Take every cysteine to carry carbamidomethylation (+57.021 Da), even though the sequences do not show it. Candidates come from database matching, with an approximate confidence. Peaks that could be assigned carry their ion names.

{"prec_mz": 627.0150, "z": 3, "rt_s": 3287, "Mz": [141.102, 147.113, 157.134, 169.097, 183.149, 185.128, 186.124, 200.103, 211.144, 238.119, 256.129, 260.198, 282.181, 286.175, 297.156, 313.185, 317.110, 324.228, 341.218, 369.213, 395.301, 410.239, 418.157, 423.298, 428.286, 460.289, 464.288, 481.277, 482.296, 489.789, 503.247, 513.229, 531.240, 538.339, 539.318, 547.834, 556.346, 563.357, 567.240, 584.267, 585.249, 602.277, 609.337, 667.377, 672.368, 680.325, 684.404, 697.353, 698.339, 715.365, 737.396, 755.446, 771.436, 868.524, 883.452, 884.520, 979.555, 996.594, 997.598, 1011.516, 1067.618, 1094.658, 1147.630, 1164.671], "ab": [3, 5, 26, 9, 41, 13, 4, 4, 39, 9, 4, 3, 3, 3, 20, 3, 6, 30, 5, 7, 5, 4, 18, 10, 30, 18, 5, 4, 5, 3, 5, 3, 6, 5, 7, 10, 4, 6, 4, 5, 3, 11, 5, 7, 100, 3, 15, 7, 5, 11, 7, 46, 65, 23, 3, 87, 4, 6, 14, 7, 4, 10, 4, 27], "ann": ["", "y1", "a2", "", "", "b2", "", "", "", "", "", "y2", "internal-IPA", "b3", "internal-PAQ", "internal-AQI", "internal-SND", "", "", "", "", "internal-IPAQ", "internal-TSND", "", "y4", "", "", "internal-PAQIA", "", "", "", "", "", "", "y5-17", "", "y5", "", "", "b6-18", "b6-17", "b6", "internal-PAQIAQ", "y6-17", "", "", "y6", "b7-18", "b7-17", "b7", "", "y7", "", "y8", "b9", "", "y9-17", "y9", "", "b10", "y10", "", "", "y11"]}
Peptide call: AITSNDIPAQIAQQPAIK (near certain)
Bond coverage: 13 of 17; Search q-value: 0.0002; From protein: Superoxide dismutase (SMACR_03915, A0A8S9A464); Location: 80-97; Taxon: Sordaria macrospora; Precursor neutral mass: 1878.023 Da; Peptide ends: one end was not made by the enzyme; Order not fixed by the main ion series: A1-I2, S4-D6, P15-A16

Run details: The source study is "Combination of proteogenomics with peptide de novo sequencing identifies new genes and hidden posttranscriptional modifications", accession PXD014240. Species: Sordaria macrospora. Sample details: strain: R19027 (wild type); genotype: wild type; genome: PRJNA391581; material: mycelium; time: 7 days; medium: BMM liquid medium; method: trypsin digestion, pH 8. Proteins were subjected to digestion with trypsin.